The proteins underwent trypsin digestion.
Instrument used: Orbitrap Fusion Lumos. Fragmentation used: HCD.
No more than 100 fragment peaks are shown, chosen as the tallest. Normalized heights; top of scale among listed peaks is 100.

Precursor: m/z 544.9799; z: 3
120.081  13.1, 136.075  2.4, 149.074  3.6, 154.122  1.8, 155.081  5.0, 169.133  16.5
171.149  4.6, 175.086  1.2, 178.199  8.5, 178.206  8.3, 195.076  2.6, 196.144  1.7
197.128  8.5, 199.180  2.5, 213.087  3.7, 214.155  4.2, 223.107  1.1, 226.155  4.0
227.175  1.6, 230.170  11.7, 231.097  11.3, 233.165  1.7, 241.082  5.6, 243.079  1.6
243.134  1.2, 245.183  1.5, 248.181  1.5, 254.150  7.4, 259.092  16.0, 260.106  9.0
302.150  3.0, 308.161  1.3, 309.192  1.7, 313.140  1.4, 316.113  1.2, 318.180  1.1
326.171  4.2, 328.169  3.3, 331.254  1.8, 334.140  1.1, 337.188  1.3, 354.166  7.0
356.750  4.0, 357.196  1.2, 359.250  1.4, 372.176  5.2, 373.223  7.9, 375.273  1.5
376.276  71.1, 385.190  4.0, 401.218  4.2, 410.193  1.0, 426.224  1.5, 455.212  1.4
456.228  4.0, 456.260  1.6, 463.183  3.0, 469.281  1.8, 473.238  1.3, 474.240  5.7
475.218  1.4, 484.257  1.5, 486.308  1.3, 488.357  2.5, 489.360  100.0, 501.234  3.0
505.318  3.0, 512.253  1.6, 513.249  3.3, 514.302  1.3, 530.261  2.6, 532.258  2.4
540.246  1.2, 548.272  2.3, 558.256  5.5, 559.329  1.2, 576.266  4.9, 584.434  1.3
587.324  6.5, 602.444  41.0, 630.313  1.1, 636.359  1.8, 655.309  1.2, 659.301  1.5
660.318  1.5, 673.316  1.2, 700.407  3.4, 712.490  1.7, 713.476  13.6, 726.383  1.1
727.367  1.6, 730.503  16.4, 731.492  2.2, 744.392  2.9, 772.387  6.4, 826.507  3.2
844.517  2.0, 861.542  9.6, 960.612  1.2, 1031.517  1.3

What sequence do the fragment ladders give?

The precursor at m/z 544.9799 with charge 3+ has a neutral mass of 1631.918 Da.

y ladder (C-terminus first), start = water + proton (19.018):
y1 376.276: +357.258 = K(+229.16)
y2 489.360: +113.084 = L/I
y3 602.444: +113.084 = L/I
y4 730.503: +128.059 = Q
y5 861.542: +131.039 = M
y6 960.612: +99.070 = V
Step from the final y ion to the whole peptide (MH+): 672.31 = an unresolved gap

With a proton (1.007) as the starting point, the b ladder from the N-terminus reads:
b2 259.092: +258.085 = possibly E + E
b3 372.176: +113.084 = L/I
b5 576.266: +204.090 = a gap consistent with F + G
b6 673.316: +97.050 = P
b7 772.387: +99.071 = V

So far the sequence reads <gap 258.085>L<gap 204.090>PVMQLLK[TMT6plex], with masses in place of the unread parts. L stands for leucine or isoleucine, which have the same mass.

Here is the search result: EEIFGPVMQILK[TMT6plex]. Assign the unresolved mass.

Gap 258.085 -> EE (258.085)
Gap 204.090 -> FG (204.090)
The peptide's calculated mass is 1631.916 Da.

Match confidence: 99%
What each peak is: y2 (489.36), y1 (376.28), y3 (602.44), internal PV-CO (169.13), y4 (730.50), b2 (259.09), y4-NH3 (713.48), F immonium (120.08), cleaved tag (230.17), a2 (231.10), y5 (861.54), internal MQ (260.11), internal PV (197.13), internal GPV (254.15), b3-H2O (354.17), b7 (772.39), b2-H2O (241.08), b5-H2O (558.26), b3 (372.18), internal GP (155.08), b5 (576.27), internal FGPV (401.22), internal PVMQ (456.23), internal GPVM (385.19), internal PVM (328.17), b4-H2O (501.23), internal FGP (302.15), a7 (744.39), internal IL-CO (199.18), a5 (548.27), y5-NH3 (844.52), y4-H2O (712.49), internal IL (227.18), y2++ (245.18), y1-NH3 (359.25), y3-H2O (584.43), b6-H2O (655.31), y6 (960.61), b6 (673.32), internal EI (243.13), internal IFG (318.18)